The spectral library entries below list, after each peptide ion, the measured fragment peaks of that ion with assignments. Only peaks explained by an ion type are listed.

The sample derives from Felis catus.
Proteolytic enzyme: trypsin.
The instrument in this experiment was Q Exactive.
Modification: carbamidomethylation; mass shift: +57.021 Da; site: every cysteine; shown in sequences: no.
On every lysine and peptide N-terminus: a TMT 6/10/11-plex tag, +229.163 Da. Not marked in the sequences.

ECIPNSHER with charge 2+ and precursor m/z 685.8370
Ion at 110.071, int. 0.94 [Imm-H]
Ion at 112.087, int. 0.07 [Imm-R-17]
Ion at 133.043, int. 0.05 [Imm-C(cam)]
Ion at 157.108, int. 0.04 [y1-18]
Ion at 158.092, int. 0.07 [y1-17]
Ion at 175.119, int. 1.00 [y1]
Ion at 212.103, int. 0.06 [internal PN]
Ion at 225.098, int. 0.15 [internal SH]
Ion at 230.170, int. 0.63 [tag ion]
Ion at 249.099, int. 0.04 [internal HE-18]
Ion at 267.109, int. 0.05 [internal HE]
Ion at 287.136, int. 0.04 [y2-17]
Ion at 299.136, int. 0.06 [internal PNS]
Ion at 304.161, int. 0.12 [y2]
Ion at 331.217, int. 0.22 [a1]
Ion at 354.140, int. 0.07 [internal SHE]
Ion at 359.213, int. 0.32 [b1]
Ion at 424.193, int. 0.08 [y3-17]
Ion at 436.193, int. 0.07 [internal PNSH]
Ion at 441.217, int. 0.06 [y3]
Ion at 491.249, int. 0.18 [a2]
Ion at 511.225, int. 0.04 [y4-17]
Ion at 519.244, int. 0.68 [b2]
Ion at 528.257, int. 0.07 [y4]
Ion at 534.260, int. 0.07 [b7^2]
Ion at 565.237, int. 0.05 [internal PNSHE]
Ion at 598.784, int. 0.06 [b8^2]
Ion at 604.331, int. 0.30 [a3]
Ion at 625.268, int. 0.05 [y5-17]
Ion at 632.324, int. 0.57 [b3]
Ion at 676.833, int. 0.08 [precursor-18^2]
Ion at 677.325, int. 0.37 [precursor-17^2]
Ion at 722.314, int. 0.17 [y6-17]
Ion at 739.346, int. 0.50 [y6]
Ion at 843.419, int. 0.16 [b5]
Ion at 852.434, int. 0.12 [y7]
Ion at 930.453, int. 0.20 [b6]
Ion at 1012.456, int. 0.18 [y8]
Ion at 1196.543, int. 0.07 [b8]
Match probability: 0.99

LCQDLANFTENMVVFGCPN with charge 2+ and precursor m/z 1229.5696
Ion at 120.081, int. 0.28 [Imm-F]
Ion at 133.043, int. 0.16 [Imm-C(cam)]
Ion at 133.061, int. 0.07 [y1]
Ion at 213.086, int. 0.14 [y2-17]
Ion at 230.113, int. 1.00 [y2]
Ion at 230.169, int. 0.23 [tag ion]
Ion at 315.260, int. 0.04 [a1]
Ion at 343.253, int. 0.06 [b1]
Ion at 365.126, int. 0.07 [internal FGC]
Ion at 390.143, int. 0.12 [y3]
Ion at 631.341, int. 0.04 [b3]
Ion at 746.367, int. 0.39 [b4]
Ion at 859.448, int. 0.18 [b5]
Ion at 930.484, int. 0.31 [b6]
Ion at 1044.526, int. 0.26 [b7]
Ion at 1191.582, int. 0.07 [b8]
Ion at 1292.635, int. 0.05 [b9]
Ion at 1421.696, int. 0.06 [b10]
Match probability: 0.99

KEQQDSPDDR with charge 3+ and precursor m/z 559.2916
Ion at 112.087, int. 0.09 [Imm-R-17]
Ion at 157.108, int. 0.04 [y1-18]
Ion at 158.092, int. 0.09 [y1-17]
Ion at 175.118, int. 1.00 [y1]
Ion at 213.087, int. 0.06 [internal PD]
Ion at 230.169, int. 0.27 [tag ion]
Ion at 273.119, int. 0.06 [y2-17]
Ion at 290.145, int. 0.75 [y2]
Ion at 358.737, int. 0.09 [b2^2]
Ion at 422.770, int. 0.03 [b3^2]
Ion at 485.194, int. 0.02 [y4-17]
Ion at 486.798, int. 0.06 [b4^2]
Ion at 544.309, int. 0.36 [b5^2]
Ion at 553.621, int. 0.02 [precursor-17^3]
Ion at 587.826, int. 0.13 [b6^2]
Ion at 589.255, int. 0.19 [y5]
Ion at 693.866, int. 0.22 [b8^2]
Ion at 716.470, int. 0.05 [b2]
Ion at 751.373, int. 0.08 [b9^2]
Match probability: 0.99